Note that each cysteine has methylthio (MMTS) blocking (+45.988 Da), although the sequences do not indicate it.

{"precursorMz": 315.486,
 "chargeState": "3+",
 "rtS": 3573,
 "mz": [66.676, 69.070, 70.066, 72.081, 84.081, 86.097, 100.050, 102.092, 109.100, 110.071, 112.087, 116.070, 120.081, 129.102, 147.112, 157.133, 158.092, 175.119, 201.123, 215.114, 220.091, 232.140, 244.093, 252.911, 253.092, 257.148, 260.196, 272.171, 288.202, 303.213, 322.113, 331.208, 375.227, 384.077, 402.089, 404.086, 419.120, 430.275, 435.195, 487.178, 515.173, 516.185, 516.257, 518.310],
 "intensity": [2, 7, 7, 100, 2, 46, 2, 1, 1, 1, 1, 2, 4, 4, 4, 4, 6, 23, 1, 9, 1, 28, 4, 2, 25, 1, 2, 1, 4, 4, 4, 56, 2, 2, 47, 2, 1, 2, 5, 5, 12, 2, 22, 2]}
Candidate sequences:
1) DHCIVVGR	99%
Formula: C38H65N13O11S2; Bond coverage: 6 of 7; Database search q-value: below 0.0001; Order not fixed by the main ion series: D1-H2
Assignments:
72.081: imm. V
86.097: imm. L/I
110.071: imm. H
112.087: imm. R-NH3
158.092: y(1)-NH3
175.119: y(1)
215.114: y(2)-NH3
232.140: y(2)
253.092: b(2)
331.208: y(3)
384.077: b(3)-H2O
402.089: b(3)
430.275: y(4)
487.178: a(4)
515.173: b(4)

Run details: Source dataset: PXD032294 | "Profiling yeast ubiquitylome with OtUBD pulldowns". The sample under study is from Saccharomyces cerevisiae. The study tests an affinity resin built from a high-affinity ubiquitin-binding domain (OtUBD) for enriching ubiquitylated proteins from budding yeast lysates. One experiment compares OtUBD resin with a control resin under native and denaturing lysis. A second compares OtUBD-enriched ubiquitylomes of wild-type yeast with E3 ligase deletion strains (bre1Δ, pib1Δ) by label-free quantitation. The proteins had been digested by trypsin. The instrument in this experiment was Q Exactive.